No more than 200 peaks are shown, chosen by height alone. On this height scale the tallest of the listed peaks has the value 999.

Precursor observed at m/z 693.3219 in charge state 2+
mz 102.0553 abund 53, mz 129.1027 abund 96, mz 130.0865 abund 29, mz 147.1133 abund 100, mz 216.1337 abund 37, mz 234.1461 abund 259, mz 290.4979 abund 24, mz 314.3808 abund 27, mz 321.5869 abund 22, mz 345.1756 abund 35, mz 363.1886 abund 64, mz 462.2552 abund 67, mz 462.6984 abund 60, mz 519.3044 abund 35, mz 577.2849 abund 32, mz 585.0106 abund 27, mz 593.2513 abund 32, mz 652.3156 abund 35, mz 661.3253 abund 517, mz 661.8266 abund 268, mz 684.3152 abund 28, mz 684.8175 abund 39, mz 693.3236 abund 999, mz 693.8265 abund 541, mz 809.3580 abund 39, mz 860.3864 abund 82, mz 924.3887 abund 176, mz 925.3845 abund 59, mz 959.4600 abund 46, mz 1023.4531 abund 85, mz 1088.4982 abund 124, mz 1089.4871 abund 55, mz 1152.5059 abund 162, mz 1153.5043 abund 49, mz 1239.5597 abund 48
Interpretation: VRAM[Oxidation]YGDDVESK [fairly high, 90%]
Modifications: oxidation on M4
Theoretical neutral mass: 1384.6293 Da
Precursor mass error: -0.0 ppm
Backbone bonds with an ion: 5 of 11
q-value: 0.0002
Protein: Uncharacterized protein (C3Y92_18260, A0A4P6HQT2)
Precursor neutral mass: 1384.629 Da
Order taken from the database: V1-D7
Annotation:
m/z 147.1133: y1
m/z 234.1461: y2
m/z 363.1886: y3
m/z 462.2552: y4
m/z 577.2849: y5
m/z 809.3580: b7
m/z 924.3887: b8
m/z 462.6984: b8²⁺
m/z 1023.4531: b9
m/z 1152.5059: b10
m/z 129.1027: y1-H2O
m/z 130.0865: y1-NH3
m/z 216.1337: y2-H2O
m/z 345.1756: y3-H2O
m/z 860.3864: b8-CH4SO
m/z 959.4600: b9-CH4SO
m/z 1088.4982: b10-CH4SO
m/z 661.3253: precursor-CH4SO²⁺
m/z 684.3152: precursor-H2O²⁺
m/z 684.8175: precursor-NH3²⁺
m/z 693.3236: precursor²⁺
m/z 102.0553: imm E
m/z 661.8266: precursor-CH4SO²⁺ isotope
m/z 693.8265: precursor²⁺ isotope
m/z 925.3845: b8 isotope
m/z 1153.5043: b10 isotope

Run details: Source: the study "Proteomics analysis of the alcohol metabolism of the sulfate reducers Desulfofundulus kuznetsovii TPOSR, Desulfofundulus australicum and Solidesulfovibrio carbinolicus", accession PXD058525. The sample: material: cells; genotype: wild type; treatment: electron donor: ethanol; dose: 20 mM; medium: sulfate basal medium with cobalt and vitamin B12; time: mid-exponential phase. The peptides result from digestion with trypsin. Note that the data were acquired on Orbitrap Exploris 480 with HCD fragmentation.